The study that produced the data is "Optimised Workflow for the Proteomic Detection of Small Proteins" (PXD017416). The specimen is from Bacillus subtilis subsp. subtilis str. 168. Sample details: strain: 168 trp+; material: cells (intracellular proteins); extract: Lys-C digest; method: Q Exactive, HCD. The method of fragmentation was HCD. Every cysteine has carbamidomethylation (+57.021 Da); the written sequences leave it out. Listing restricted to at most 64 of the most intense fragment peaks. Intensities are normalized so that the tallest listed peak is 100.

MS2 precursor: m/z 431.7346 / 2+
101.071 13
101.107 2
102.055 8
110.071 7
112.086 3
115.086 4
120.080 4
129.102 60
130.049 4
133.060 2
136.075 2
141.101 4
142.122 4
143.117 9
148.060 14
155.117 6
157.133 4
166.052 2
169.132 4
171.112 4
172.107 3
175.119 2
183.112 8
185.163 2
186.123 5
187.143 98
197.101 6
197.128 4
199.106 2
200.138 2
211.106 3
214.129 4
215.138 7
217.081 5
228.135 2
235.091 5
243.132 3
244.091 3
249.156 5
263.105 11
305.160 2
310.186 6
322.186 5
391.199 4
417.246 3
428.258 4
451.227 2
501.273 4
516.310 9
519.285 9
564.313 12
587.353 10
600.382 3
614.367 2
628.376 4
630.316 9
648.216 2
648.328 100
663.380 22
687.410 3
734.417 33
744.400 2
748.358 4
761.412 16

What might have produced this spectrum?
TLGRLSSE [0.98]

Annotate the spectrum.
Imm-E (102.055), Imm-R-17 (112.086), y1-18 (130.049), int. LG-28 (143.117), y1 (148.060), int. LG (171.112), a2 (187.143), b2-18 (197.128), int. GR (214.129), b2 (215.138), y2-18 (217.081), y2 (235.091), b4 (428.258), a6 (600.382), b6 (628.376), y6-18 (630.316), y6 (648.328), y7 (761.412)

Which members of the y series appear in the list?
y1, y2, y6 and y7.